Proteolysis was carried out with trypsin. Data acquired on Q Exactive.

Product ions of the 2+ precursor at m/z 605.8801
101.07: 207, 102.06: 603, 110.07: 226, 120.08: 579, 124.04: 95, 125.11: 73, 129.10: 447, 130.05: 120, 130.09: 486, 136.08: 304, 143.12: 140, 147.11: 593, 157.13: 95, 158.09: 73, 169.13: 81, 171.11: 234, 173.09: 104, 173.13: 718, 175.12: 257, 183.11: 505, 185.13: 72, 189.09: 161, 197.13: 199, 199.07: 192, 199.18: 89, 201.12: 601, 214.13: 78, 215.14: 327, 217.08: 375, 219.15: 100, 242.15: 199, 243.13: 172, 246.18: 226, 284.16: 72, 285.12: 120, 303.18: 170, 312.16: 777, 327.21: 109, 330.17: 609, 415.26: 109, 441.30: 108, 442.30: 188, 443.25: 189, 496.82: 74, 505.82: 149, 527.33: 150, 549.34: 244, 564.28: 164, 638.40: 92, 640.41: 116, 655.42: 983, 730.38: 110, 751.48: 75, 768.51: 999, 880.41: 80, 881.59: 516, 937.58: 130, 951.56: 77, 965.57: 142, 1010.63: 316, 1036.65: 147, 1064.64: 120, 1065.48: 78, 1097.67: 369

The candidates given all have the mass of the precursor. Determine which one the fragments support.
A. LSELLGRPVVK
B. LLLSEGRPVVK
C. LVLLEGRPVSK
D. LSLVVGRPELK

Option A. Matched b and y fragment ions: 16 for A, 8 for B, 4 for C and 8 for D.

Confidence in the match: 99%
Peak identities: 147.11 is y1, 246.18 is y2, 442.30 is y4, 655.42 is y6, 768.51 is y7, 881.59 is y8, 441.30 is y8^2, 1010.63 is y9, 505.82 is y9^2, 1097.67 is y10, 549.34 is y10^2, 201.12 is b2, 330.17 is b3, 443.25 is b4, 965.57 is b9, 1064.64 is b10, 129.10 is y1-H2O, 130.09 is y1-NH3, 638.40 is y6-NH3, 751.48 is y7-NH3, 496.82 is y9-H2O^2, 183.11 is b2-H2O, 312.16 is b3-H2O, 173.13 is a2, 415.26 is a4, 937.58 is a9, 1036.65 is a10, 143.12 is internal LG-CO, 169.13 is internal PV-CO, 171.11 is internal LG, 189.09 is internal SE-CO, 197.13 is internal PV, 199.07 is internal SE-H2O, 214.13 is internal GR, 215.14 is internal EL-CO, 217.08 is internal SE, 243.13 is internal EL, 327.21 is internal LGR, 102.06 is Imm-E